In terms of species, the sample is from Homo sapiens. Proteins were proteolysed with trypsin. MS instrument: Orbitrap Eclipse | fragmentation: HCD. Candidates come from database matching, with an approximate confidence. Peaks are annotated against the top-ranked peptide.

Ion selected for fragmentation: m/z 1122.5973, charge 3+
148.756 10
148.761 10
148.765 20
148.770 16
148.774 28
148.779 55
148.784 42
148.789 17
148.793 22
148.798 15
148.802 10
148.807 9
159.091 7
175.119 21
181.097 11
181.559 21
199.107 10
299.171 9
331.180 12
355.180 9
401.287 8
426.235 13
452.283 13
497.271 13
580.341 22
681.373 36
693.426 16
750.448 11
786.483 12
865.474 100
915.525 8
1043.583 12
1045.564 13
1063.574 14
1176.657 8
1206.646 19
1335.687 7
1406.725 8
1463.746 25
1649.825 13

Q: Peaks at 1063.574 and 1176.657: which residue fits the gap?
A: The step is 113.083; leucine or isoleucine (L/I) has residue mass 113.084 and matches it.

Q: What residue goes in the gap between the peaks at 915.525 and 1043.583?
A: The gap amounts to 128.058; the matching residue is glutamine (Q) at residue mass 128.059.

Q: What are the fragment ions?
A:
159.091,immonium W
175.119,y1
181.097,int. PT-H2O
199.107,int. PT
299.171,int. QLG
401.287,y3
426.235,int. PTLN
452.283,b1
497.271,int. PTLNA
580.341,b2
693.426,b3
750.448,b4
786.483,y7
865.474,b5
915.525,y8
1043.583,y9
1045.564,b7-H2O
1063.574,b7
1176.657,b8
1206.646,y10
1335.687,y11
1406.725,y12
1463.746,y13
1649.825,y14

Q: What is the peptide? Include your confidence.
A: [TMTpro]-FQLGDPTLNALEIWGAEYQESNALLLR
ID confidence: 99%